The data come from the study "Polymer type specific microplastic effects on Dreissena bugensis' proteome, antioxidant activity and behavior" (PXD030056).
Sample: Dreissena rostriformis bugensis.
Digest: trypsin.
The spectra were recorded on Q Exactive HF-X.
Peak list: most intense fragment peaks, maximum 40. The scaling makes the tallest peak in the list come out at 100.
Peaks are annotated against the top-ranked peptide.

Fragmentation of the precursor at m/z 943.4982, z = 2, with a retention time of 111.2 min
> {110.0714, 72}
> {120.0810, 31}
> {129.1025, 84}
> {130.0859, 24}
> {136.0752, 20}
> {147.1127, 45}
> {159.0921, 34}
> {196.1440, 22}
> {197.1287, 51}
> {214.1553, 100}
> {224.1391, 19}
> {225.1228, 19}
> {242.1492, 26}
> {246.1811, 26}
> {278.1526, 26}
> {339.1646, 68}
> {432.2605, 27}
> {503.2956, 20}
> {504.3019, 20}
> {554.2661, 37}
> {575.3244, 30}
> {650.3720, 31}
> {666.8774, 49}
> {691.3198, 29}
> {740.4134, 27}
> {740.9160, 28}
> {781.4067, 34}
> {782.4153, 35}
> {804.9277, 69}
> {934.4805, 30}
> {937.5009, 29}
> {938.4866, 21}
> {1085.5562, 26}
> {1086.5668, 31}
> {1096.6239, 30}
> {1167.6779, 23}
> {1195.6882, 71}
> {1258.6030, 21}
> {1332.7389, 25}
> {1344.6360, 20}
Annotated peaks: 110.0714 immonium H, 120.0810 immonium F, 129.1025 y1-H2O, 130.0859 y1-NH3, 147.1127 y1, 278.1526 y2, 554.2661 y4, 650.3720 b6, 666.8774 b12²⁺, 691.3198 y5, 740.4134 b13²⁺, 740.9160 b13²⁺ 13C, 804.9277 b14²⁺, 934.4805 prec-H2O²⁺, 1096.6239 b10, 1195.6882 b11, 1332.7389 b12
Possible identities:
1. APIRPDIVSFVHFEMK (probable)
Monoisotopic mass: 1884.9920 Da; Backbone bonds with an ion: 7 of 15; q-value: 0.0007; Protein: Large ribosomal subunit protein uL4 C-terminal domain-containing protein (DPMN_106586, A0A9D4QJX5); Location: 28-43; Neutral mass: 1884.982 Da; Order taken from the database: A1-D6, I7-F10